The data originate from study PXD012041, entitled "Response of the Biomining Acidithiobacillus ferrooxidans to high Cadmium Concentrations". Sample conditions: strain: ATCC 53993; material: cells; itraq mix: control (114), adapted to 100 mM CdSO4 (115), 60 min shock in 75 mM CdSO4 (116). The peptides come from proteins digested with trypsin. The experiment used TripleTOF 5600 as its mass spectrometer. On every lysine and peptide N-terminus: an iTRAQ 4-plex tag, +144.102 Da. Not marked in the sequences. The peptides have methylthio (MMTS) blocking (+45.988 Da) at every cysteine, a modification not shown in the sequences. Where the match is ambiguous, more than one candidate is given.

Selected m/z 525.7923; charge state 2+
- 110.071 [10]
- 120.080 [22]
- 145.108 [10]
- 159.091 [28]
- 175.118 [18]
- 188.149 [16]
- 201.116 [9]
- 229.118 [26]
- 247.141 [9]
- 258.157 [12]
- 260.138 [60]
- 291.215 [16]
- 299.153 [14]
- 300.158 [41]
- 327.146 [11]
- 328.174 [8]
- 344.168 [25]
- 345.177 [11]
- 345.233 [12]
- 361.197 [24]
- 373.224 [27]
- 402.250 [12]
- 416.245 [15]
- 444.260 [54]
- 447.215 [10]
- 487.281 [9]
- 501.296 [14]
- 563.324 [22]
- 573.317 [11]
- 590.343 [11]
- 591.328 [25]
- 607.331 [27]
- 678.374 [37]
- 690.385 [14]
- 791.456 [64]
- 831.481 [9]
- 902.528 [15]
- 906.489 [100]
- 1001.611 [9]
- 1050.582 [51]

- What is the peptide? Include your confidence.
  #1 DLAFVWR	confident, 99%

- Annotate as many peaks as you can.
  120.080 Imm-F; 159.091 Imm-W; 175.118 y1; 260.138 b1; 344.168 y2-NH3; 361.197 y2; 373.224 b2; 444.260 b3; 573.317 b4-H2O; 591.328 b4; 607.331 y4; 678.374 y5; 690.385 b5; 791.456 y6; 1050.582 p

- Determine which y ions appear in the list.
  y1, y2, y4, y5 and y6.

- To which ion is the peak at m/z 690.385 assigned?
  m/z 690.385 is due to b5, that is, the first 5 residues (DLAFV), charge 1+.

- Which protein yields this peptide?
  Bifunctional purine biosynthesis protein PurH (purH, B5EL42), residues 407 to 413.